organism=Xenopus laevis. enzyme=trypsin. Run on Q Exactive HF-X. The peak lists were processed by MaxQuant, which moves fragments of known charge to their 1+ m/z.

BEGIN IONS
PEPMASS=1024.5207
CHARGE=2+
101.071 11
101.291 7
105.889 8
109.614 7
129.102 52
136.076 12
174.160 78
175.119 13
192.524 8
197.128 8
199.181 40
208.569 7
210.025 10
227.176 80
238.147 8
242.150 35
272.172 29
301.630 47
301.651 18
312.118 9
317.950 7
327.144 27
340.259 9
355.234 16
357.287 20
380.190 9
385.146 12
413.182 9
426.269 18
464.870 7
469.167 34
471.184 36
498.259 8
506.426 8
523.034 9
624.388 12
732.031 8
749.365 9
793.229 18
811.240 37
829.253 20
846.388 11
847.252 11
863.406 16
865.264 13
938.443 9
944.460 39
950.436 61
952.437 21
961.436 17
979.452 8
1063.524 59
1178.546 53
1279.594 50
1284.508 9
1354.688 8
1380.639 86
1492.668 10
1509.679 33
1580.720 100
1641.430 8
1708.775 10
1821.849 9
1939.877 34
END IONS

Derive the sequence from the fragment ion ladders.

The precursor appears at m/z 1024.5207 with charge 2+; its neutral mass is 2047.027 Da.

For the y series, read from the C-terminus and start from water plus a proton (19.018):
y1 175.119: +156.101 = R
y 749.365: +574.246 = an unassigned stretch
y 863.406: +114.041 = N
y 950.436: +87.030 = S
y 1063.524: +113.088 = L/I
y 1178.546: +115.022 = D
y 1279.594: +101.048 = T
y 1380.639: +101.045 = T
y 1509.679: +129.040 = E
y 1580.720: +71.041 = A
y 1708.775: +128.055 = Q
y 1821.849: +113.074 = L/I
What remains between the final y ion and the whole peptide (MH+)? 226.19 = perhaps L/I + L/I

Here is the b series, read from the N-terminus and starting from a proton (1.007):
b2 227.176: +226.169 = perhaps L/I + L/I
b3 340.259: +113.083 = L/I

Partial sequence: <226.169>LQAETTDLSN<574.246>R. L stands for leucine or isoleucine, which have the same mass.

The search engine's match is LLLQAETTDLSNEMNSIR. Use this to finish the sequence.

- LL: calculated 226.168, observed 226.169
- EMNSI: calculated 574.242, observed 574.246
Calculated mass 2047.026 Da; observed 2047.027 Da.

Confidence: 99%
Peak assignments:
101.071 → immonium Q
175.119 → y1
199.181 → a2
227.176 → b2
242.150 → int LQ
340.259 → b3
355.234 → int LLQ
426.269 → int LLQA
749.365 → y6
846.388 → y7-NH3
863.406 → y7
950.436 → y8
1063.524 → y9
1178.546 → y10
1279.594 → y11
1380.639 → y12
1492.668 → y13-NH3
1509.679 → y13
1580.720 → y14
1708.775 → y15
1821.849 → y16